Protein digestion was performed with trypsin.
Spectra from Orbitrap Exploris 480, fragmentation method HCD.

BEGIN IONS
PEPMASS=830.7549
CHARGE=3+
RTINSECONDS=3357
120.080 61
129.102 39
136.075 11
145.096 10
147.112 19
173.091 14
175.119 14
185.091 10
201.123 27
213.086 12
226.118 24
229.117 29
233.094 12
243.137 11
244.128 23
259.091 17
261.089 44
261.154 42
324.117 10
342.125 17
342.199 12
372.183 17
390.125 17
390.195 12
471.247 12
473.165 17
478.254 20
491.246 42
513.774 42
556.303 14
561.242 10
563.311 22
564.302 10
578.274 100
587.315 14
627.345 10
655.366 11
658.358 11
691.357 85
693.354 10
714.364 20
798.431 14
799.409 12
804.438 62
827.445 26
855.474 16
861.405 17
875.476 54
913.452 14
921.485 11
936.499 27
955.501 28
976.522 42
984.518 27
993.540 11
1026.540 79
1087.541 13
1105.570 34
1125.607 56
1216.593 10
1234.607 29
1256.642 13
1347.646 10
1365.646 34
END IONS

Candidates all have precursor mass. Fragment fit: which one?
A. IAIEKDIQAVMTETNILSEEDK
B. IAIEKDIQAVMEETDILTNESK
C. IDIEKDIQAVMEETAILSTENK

IDIEKDIQAVMEETAILSTENK (C).

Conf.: secure, 99%
Marked peaks: y5 = 578.274, y6 = 691.357, b9 = 1026.540, y7 = 804.438, b10 = 1125.607, y8 = 875.476, int(ME) = 261.089, y9 = 976.522, y4 = 491.246, y2 = 261.154, b9²⁺ = 513.774, y1-H2O = 129.102, y12 = 1365.646, y10 = 1105.570, b2 = 229.117, y11 = 1234.607, b8 = 955.501, a2 = 201.123, b7 = 827.445, y2-NH3 = 244.128, b10²⁺ = 563.311, b8²⁺ = 478.254, b6 = 714.364, y1 = 147.112, y3-H2O = 372.183, int(EE) = 259.091, int(TA) = 173.091, b11 = 1256.642, y3 = 390.195, b4 = 471.247, b3 = 342.199, int(ME-CO) = 233.094, y11-H2O = 1216.593, b12²⁺ = 693.354, int(TA-CO) = 145.096, y5-NH3 = 561.242, y12-H2O = 1347.646